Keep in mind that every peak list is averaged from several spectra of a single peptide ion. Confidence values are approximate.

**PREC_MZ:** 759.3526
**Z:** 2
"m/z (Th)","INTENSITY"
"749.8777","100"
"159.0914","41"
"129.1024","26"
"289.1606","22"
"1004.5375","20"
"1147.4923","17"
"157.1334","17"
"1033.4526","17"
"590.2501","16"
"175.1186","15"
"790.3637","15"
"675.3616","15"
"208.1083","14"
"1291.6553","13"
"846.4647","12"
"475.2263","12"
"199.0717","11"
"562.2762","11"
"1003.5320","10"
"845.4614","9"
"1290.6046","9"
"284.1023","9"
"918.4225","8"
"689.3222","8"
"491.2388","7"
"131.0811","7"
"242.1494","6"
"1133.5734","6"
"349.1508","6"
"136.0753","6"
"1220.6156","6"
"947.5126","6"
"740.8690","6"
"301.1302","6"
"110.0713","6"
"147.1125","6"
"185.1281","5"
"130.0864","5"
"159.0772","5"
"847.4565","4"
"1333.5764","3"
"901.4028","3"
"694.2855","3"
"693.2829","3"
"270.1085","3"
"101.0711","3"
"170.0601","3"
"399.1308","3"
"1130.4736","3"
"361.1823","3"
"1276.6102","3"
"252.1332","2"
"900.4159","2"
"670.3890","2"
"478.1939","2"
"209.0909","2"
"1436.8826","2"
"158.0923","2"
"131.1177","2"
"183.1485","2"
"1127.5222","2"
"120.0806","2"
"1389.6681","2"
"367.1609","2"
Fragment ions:
| m/z | ion |
|---|---|
| 101.0711 | Q immonium |
| 157.1334 | a2 |
| 158.0923 | y1-NH3 |
| 159.0914 | W immonium |
| 175.1186 | y1 |
| 185.1281 | b2 |
| 289.1606 | y2 |
| 475.2263 | y4 |
| 590.2501 | y5 |
| 689.3222 | y6 |
| 790.3637 | y7 |
| 900.4159 | y8-H2O |
| 901.4028 | y8-NH3 |
| 918.4225 | y8 |
| 1033.4526 | y9 |
| 1130.4736 | y10-NH3 |
| 1147.4923 | y10 |
| 1333.5764 | y11 |
Shortlist:
- AIWNDQTVDADNR (prob. 99%)
Formula: C63H96N20O24
Calculated monoisotopic mass: 1516.6906 Da
Bond coverage: 10 of 12
Protein: L-amino acid N-acyltransferase MnaT (mnaT, P76112)
Species: Escherichia coli
Residues whose order the peaks leave open: A1-I2, A10-D11

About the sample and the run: The sample was taken from Escherichia coli. Fragmentation | HCD.